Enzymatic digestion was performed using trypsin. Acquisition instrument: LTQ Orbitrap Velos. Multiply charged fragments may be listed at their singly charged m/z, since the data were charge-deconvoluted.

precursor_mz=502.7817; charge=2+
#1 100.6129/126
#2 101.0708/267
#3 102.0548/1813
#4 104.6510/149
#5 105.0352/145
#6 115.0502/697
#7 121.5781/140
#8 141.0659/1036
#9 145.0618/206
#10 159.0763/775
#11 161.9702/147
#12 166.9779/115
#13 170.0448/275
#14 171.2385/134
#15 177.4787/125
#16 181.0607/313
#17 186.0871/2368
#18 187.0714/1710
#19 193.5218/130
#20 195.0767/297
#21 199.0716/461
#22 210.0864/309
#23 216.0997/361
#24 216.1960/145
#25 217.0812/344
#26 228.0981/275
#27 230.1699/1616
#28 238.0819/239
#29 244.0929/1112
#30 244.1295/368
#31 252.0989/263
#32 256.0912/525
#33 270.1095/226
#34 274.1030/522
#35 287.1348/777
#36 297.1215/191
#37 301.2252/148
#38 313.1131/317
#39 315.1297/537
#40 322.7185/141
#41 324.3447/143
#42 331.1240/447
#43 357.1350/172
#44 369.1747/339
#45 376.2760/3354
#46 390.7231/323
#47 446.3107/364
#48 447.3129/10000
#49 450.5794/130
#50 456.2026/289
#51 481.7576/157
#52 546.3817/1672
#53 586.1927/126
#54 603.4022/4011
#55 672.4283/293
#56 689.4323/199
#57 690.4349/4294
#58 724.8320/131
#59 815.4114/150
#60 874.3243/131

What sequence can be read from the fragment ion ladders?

Given a precursor m/z of 502.7817 and a charge of 2+, the neutral mass equals 1003.549 Da.

In the y series, reading runs from the C-terminus and begins at water plus a proton (19.018):
y1 376.2760: +357.2582 = K(+229.16)
y2 447.3129: +71.0369 = A
y3 546.3817: +99.0688 = V
y4 603.4022: +57.0205 = G
y5 690.4349: +87.0327 = S
Gap from the last y ion to MH+: 314.12 = a gap (could be Q + W, in either order)

b-ion ladder, read starting at the N-terminus, from a single proton (1.007):
b(n) 186.0871: +185.0798 = a gap (could be A + N, or G + Q, in either order)
b(n) 315.1297: +129.0426 = E

Combined: <gap 185.0798>ESGVAK[TMT6plex]. These steps give only the mass of each gap.

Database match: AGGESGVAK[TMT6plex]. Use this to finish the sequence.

- AGG: calculated 185.080, observed 185.0798
Calculated mass 1003.550 Da; observed 1003.549 Da.

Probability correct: 99%
Assignments: a2 101.0708; imm(E) 102.0548; internal-GG 115.0502; internal-SG 145.0618; internal-GE-CO 159.0763; b3 186.0871; internal-GE 187.0714; internal-ES-H2O 199.0716; internal-ES 217.0812; whole tag 230.1699; internal-GGE 244.0929; internal-SGV 244.1295; internal-GES-H2O 256.0912; internal-GES 274.1030; a4 287.1348; b4-H2O 297.1215; b4 315.1297; internal-GGES 331.1240; y1 376.2760; y2 447.3129; y3 546.3817; y4 603.4022; y5-H2O 672.4283; y5 690.4349